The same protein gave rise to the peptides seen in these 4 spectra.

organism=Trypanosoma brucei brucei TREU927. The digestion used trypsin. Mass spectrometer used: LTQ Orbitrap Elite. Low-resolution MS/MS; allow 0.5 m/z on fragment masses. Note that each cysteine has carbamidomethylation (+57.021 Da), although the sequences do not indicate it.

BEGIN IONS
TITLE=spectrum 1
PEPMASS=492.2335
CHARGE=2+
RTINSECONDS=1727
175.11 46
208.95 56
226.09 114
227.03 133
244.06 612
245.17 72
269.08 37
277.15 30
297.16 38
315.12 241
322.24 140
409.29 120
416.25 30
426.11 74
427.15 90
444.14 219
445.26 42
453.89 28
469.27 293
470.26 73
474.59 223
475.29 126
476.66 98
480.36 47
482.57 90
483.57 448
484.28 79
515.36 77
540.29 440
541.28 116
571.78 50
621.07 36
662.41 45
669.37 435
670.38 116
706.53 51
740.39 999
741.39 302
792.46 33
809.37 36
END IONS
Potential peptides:
1) DQAEAFFR (0.99)
What each peak is: 175.11 y1 +R; 322.24 y2 +F; 469.27 y3 +F; 540.29 y4 +A; 669.37 y5 +E; 740.39 y6 +A; 244.06 b2 +DQ; 315.12 b3 +A; 444.14 b4 +E; 515.36 b5 +A; 662.41 b6 +F; 809.37 b7 +F; 226.09 b2-H2O; 227.03 b2-NH3; 297.16 b3-H2O; 426.11 b4-H2O; 427.15 b4-NH3; 792.46 b7-NH3; 416.25 a4; 483.57 precursor-H2O 2+; 445.26 b4 isotope; 470.26 y3 isotope; 541.28 y4 isotope; 670.38 y5 isotope; 741.39 y6 isotope

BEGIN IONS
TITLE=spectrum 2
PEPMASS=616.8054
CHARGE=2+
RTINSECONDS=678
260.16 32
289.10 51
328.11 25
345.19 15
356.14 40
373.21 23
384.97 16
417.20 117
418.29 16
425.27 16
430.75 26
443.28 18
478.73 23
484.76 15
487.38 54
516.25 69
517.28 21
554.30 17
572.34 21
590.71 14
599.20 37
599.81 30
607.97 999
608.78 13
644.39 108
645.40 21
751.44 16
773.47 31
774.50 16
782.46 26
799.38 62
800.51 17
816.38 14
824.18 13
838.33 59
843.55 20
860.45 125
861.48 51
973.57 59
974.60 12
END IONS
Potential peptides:
1) QMISEQVQNR (0.99)
What each peak is: 289.10 y2 +NR; 417.20 y3 +Q; 516.25 y4 +V; 644.39 y5 +Q; 773.47 y6 +E; 860.45 y7 +S; 430.75 y7 2+; 973.57 y8 +I; 487.38 y8 2+; 260.16 b2 +QM; 373.21 b3 +I; 816.38 b7; 356.14 b3-NH3; 572.34 b5-NH3; 799.38 b7-NH3; 607.97 precursor-H2O 2+; 418.29 y3 isotope; 517.28 y4 isotope; 645.40 y5 isotope; 774.50 y6 isotope; 800.51 b7-NH3 isotope; 861.48 y7 isotope; 974.60 y8 isotope

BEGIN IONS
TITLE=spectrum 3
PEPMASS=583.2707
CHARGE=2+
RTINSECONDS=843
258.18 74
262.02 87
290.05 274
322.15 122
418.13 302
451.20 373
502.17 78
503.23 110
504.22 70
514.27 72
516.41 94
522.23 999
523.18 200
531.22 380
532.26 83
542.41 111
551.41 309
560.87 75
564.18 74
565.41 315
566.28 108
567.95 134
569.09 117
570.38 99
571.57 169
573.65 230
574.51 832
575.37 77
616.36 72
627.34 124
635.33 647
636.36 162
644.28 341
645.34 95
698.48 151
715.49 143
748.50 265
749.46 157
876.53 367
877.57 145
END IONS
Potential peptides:
1) CEQLLAEM[Oxidation]R (0.99)
What each peak is: 322.15 y2 +M[Oxidation]R; 451.20 y3 +E; 522.23 y4 +A; 635.33 y5 +L; 748.50 y6 +L; 876.53 y7 +Q; 290.05 b2 +CE; 418.13 b3 +Q; 531.22 b4 +L; 644.28 b5 +L; 514.27 b4-NH3; 627.34 b5-NH3; 262.02 a2; 616.36 a5; 503.23 y8 2+ or a4; 574.51 precursor-H2O 2+; 523.18 y4 isotope; 532.26 b4 isotope; 636.36 y5 isotope; 645.34 b5 isotope; 749.46 y6 isotope; 877.57 y7 isotope

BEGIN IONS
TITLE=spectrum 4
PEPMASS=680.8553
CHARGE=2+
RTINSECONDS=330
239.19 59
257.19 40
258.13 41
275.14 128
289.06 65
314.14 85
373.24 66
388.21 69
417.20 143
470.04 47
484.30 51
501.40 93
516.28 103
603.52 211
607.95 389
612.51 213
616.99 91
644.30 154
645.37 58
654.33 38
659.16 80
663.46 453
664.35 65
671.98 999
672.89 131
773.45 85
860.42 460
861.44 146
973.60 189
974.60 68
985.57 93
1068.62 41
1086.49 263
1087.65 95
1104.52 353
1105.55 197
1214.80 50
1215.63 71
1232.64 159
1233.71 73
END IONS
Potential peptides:
1) KQMISEQVQNR (0.99)
What each peak is: 289.06 y2 +NR; 417.20 y3 +Q; 516.28 y4 +V; 644.30 y5 +Q; 773.45 y6 +E; 860.42 y7 +S; 973.60 y8 +I; 1104.52 y9 +M; 1232.64 y10 +Q; 616.99 y10 2+; 257.19 b2 +KQ; 388.21 b3 +M; 501.40 b4 +I; 1086.49 y9-H2O; 1215.63 y10-NH3; 607.95 y10-H2O 2+; 239.19 b2-H2O; 484.30 b4-NH3; 671.98 precursor-H2O 2+; 645.37 y5 isotope; 861.44 y7 isotope; 974.60 y8 isotope; 1087.65 y9-H2O isotope; 1105.55 y9 isotope; 1233.71 y10 isotope

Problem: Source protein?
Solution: Mitochondrial RNA binding complex 1 subunit (Tb10.70.7960, Q38CK0).

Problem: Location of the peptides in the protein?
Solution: CEQLLAEMR (163-171), DQAEAFFR (197-204), KQMISEQVQNR (273-283), QMISEQVQNR (274-283).

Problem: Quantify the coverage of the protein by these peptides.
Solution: Residues covered: 28; residues in the protein: 342; coverage: 8%.